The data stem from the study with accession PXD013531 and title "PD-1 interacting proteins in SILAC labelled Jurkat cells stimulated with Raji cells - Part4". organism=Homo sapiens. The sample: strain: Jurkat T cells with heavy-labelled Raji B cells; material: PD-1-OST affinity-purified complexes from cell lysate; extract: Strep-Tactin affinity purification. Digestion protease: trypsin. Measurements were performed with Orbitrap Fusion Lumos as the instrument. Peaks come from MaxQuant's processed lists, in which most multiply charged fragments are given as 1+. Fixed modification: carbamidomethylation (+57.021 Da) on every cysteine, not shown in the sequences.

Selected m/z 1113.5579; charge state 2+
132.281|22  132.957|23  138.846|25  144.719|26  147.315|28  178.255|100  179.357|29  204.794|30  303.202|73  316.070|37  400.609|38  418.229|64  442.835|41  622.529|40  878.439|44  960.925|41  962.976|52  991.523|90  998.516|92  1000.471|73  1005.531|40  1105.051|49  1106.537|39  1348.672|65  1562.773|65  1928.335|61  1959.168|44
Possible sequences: no peptide assigned
Neutral mass: 2225.101 Da